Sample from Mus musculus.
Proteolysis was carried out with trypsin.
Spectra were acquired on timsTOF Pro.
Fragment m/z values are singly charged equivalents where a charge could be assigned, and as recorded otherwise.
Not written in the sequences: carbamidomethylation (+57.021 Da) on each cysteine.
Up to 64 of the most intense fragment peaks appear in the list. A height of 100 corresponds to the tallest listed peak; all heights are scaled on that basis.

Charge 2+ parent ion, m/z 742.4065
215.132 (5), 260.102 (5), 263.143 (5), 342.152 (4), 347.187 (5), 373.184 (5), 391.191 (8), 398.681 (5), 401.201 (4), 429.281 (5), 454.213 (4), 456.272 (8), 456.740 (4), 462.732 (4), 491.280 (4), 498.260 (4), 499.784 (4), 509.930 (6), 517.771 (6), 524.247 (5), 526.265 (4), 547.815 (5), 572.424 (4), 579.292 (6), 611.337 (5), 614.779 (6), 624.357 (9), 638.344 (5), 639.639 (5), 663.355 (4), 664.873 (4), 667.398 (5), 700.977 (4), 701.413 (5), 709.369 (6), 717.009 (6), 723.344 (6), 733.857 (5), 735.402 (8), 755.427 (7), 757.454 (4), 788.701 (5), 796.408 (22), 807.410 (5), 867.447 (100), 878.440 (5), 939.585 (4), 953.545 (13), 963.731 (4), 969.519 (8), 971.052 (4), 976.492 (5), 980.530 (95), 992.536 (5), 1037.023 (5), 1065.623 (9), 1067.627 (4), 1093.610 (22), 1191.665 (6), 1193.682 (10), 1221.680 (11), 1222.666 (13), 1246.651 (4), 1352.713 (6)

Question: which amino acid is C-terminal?
Leucine or isoleucine [L/I].

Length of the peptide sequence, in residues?
13 residues long.

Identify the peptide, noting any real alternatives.
RWLPAGDALLQMI, 99%

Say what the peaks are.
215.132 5 ?
260.102 5 ?
263.143 5 y2
342.152 4 ?
347.187 5 ?
373.184 5 ?
391.191 8 ?
398.681 5 ?
401.201 4 ?
429.281 5 ?
454.213 4 ?
456.272 8 b3
456.740 4 ?
462.732 4 ?
491.280 4 ?
498.260 4 ?
499.784 4 ?
509.930 6 ?
517.771 6 ?
524.247 5 ?
526.265 4 ?
547.815 5 ?
572.424 4 ?
579.292 6 ?
611.337 5 b11²⁺
614.779 6 ?
624.357 9 b5
638.344 5 ?
639.639 5 ?
663.355 4 ?
664.873 4 ?
667.398 5 ?
700.977 4 ?
701.413 5 ?
709.369 6 ?
717.009 6 ?
723.344 6 ?
733.857 5 ?
735.402 8 ?
755.427 7 ?
757.454 4 ?
788.701 5 ?
796.408 22 b7
807.410 5 ?
867.447 100 b8
878.440 5 ?
939.585 4 ?
953.545 13 ?
963.731 4 ?
969.519 8 ?
971.052 4 ?
976.492 5 ?
980.530 95 b9
992.536 5 ?
1037.023 5 ?
1065.623 9 a10
1067.627 4 ?
1093.610 22 b10
1191.665 6 ?
1193.682 10 a11
1221.680 11 b11
1222.666 13 ?
1246.651 4 ?
1352.713 6 b12

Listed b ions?
b3, b5, b7, b8, b9, b10, b11 and b12.

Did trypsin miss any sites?
1, on the C-terminal side of R1.